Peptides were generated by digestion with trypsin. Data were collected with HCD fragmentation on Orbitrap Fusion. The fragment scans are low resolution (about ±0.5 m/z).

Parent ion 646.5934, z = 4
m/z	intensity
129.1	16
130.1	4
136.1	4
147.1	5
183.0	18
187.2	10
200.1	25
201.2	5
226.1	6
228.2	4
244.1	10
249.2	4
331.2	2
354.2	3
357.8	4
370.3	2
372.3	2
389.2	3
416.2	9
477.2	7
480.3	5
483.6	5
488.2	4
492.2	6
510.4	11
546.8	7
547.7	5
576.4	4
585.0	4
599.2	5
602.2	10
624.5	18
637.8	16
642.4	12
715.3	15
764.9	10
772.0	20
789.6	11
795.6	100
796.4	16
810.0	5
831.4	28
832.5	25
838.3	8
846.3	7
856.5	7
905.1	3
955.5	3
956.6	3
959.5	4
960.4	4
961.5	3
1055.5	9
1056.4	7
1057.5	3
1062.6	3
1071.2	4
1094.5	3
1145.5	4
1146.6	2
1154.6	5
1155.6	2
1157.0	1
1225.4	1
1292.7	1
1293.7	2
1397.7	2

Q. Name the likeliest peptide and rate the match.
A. AQAEALRISDVHFSVKPSASASSPK
Match probability: 99%

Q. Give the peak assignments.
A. {"129.1": "y1-18", "147.1": "y1", "183.0": "b2-17", "200.1": "b2", "226.1": "y2-18", "244.1": "y2", "331.2": "y3", "416.2": "y9(2+)", "510.4": "y15(3+)", "576.4": "y6", "642.4": "prec-18(4+)", "715.3": "y14(2+)", "764.9": "y15(2+)", "772.0": "y22(3+)", "789.6": "y23-18(3+)", "795.6": "y23(3+)", "831.4": "y9", "959.5": "y10", "1055.5": "b10", "1056.4": "b10 13C", "1145.5": "y12", "1146.6": "y12 13C", "1154.6": "b11", "1155.6": "b11 13C", "1292.7": "y13"}

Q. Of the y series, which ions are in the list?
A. y1, y2, y3, y6, y9, y10, y12, y13, y14, y15, y22 and y23.

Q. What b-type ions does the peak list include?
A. b2, b10 and b11.